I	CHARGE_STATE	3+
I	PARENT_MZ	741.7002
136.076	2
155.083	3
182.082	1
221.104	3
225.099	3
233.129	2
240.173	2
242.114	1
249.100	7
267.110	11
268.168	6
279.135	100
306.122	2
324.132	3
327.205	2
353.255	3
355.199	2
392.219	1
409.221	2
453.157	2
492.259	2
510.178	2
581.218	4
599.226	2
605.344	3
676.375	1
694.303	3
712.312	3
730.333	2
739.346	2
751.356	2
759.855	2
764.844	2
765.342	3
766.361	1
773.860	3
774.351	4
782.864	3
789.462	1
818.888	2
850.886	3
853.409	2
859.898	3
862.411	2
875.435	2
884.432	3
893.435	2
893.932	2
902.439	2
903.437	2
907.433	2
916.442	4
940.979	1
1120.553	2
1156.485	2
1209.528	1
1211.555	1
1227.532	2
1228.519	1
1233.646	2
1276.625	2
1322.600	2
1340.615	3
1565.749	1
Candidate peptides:
1. EHGM(ox)GAIC(cam)NGIALHSPGLIPY - almost certain, 99%
Molecular formula: C97H151N27O29S2 | Monoisotopic mass: 2222.0612 Da | Error: +7.9 ppm | Share of listed intensity explained: 77% | Peptide ends: one end was not made by the enzyme | Order not fixed by the main ion series: E1-H2, M4-A6, N9-I11, P16-G17
Peak identities: 136.08 immonium Y; 155.08 int. PG; 182.08 y1; 225.10 int. HS; 242.11 int. SPG; 249.10 b2-H2O; 267.11 b2; 268.17 int. PGL; 279.14 y2; 306.12 b3-H2O; 324.13 b3; 355.20 int. SPGL; 392.22 y3; 409.22 int. ALHS; 453.16 b4-H2O; 510.18 b5-H2O; 581.22 b6-H2O; 599.23 b6; 676.38 y13++; 694.30 b7-H2O; 712.31 b7; 730.33 b14-H2O++; 739.35 b14++; 774.35 b15-NH3++; 782.86 b15++; 850.89 b17-H2O++; 859.90 b17++; 907.43 b18-H2O++; 916.44 b18++; 1156.49 b11; 1209.53 b12-H2O; 1227.53 b12; 1276.63 b13-CH4SO; 1322.60 b13-H2O; 1340.62 b13

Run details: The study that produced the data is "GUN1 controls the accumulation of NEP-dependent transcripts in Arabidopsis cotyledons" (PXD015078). Species of origin: Arabidopsis thaliana. Soluble protein extracts from 6-day-old seedlings grown on plates with or without the plastid translation inhibitor lincomycin were analysed by DDA proteomics to find chloroplast transit peptide fragments. Wild type and gun1 mutants were compared; the runs here are wild type (Col-0) only. Recorded for this sample: strain: Col-0; genotype: wild type; material: seedlings (cotyledons); treatment: none (no lincomycin); time: 6 days after sowing; extract: soluble protein fraction. The protease here was trypsin. The mass spectrometer was Q Exactive.